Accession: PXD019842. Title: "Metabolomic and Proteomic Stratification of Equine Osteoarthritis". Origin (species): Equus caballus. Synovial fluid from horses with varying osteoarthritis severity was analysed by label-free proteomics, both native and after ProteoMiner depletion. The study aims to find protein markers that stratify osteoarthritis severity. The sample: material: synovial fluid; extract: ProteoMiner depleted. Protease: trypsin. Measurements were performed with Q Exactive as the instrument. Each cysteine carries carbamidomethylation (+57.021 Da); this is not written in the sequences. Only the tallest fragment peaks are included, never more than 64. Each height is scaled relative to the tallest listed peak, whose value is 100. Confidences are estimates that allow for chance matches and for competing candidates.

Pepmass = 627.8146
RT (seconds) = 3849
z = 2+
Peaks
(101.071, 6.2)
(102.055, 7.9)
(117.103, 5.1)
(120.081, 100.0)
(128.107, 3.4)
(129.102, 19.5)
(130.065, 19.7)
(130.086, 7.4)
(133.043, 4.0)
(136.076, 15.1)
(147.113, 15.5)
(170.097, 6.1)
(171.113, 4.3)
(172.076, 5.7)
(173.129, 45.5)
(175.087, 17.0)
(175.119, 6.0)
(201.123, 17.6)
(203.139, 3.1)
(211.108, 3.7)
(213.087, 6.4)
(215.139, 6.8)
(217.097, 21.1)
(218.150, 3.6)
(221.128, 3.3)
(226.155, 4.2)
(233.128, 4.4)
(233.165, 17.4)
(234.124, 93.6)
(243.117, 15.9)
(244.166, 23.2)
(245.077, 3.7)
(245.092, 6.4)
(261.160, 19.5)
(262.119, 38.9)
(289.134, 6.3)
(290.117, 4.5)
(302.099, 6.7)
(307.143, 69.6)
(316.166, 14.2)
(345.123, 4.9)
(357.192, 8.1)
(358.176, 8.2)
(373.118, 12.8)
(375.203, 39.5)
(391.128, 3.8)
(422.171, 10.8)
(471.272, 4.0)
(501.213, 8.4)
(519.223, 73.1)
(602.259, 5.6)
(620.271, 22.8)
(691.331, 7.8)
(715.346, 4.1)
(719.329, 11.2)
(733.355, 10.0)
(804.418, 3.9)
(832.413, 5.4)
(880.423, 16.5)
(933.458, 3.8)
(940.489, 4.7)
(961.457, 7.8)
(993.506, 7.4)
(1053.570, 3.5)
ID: NFLFLTPDCK (very strong)
PTMs: only the fixed ones | Molecular formula: C58H87N13O16S | Calculated mass: 1253.6114 Da | Error: +2.6 ppm | Share of listed intensity explained: 66% | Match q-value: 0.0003 | From protein: Thiol proteinase inhibitor (KNG1, A0A5F5PUE2) | Organism: Equus caballus | Residues whose order the peaks leave open: N1-F2
Annotation: 120.081 = imm(F), 234.124 = a2+, 519.223 = y4+, 307.143 = y2+, 375.203 = b3+, 262.119 = b2+, 620.271 = y5+, 261.160 = internal FL, 129.102 = y1-H2O+, 233.165 = internal FL-CO, 880.423 = y7+, 147.113 = y1+, 373.118 = internal PDC, 422.171 = y3+, 733.355 = y6+, 501.213 = y4-H2O+, 358.176 = b3-NH3+, 357.192 = b3-H2O+, 993.506 = y8+, 130.086 = y1-NH3+, 215.139 = internal LT, 213.087 = internal PD, 245.092 = b2-NH3+, 289.134 = y2-H2O+, 602.259 = y5-H2O+, 290.117 = y2-NH3+, 715.346 = y6-H2O+, 133.043 = imm(C(cam))